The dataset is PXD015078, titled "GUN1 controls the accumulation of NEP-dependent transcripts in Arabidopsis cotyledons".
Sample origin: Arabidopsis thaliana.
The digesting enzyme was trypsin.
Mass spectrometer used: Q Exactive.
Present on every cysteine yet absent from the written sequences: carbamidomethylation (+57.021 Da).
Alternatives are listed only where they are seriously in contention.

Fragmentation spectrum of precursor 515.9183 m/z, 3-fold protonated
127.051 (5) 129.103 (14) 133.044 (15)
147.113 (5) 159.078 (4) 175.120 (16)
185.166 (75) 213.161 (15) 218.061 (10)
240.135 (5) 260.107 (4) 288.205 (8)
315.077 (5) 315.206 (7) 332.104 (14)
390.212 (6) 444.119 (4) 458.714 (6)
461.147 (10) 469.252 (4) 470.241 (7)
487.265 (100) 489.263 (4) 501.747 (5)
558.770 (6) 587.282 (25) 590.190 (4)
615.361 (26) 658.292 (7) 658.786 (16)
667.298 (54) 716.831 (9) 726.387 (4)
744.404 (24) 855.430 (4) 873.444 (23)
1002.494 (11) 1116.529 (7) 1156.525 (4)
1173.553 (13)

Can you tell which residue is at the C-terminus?
R, that is, arginine.

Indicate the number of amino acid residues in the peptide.
13 residues in total.

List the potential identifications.
1. IVCGNEEEKPSQR	0.99

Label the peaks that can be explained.
487.265	y4
185.166	a2
667.298	y11^2
615.361	y5
587.282	y10^2
744.404	y6
873.444	y7
658.786	y11-NH3^2
175.120	y1
133.044	Imm-C(cam)
213.161	b2
332.104	internal CGN
1173.553	y10
1002.494	y8
218.061	internal CG
461.147	internal CGNE
716.831	y12^2
658.292	y11-H2O^2
470.241	y4-NH3
1116.529	y9
390.212	y3
558.770	y9^2
501.747	y8^2
260.107	internal VC
469.252	y4-H2O
855.430	y7-H2O
726.387	y6-H2O

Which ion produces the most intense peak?
Peak m/z 487.265 -> y4: the last 4 residues (PSQR), charge 1+.

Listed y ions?
y1, y3, y4, y5, y6, y7, y8, y9, y10, y11 and y12.

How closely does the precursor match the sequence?
Theory gives m/z 515.9157; the error is then +5.0 ppm.

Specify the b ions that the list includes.
b2.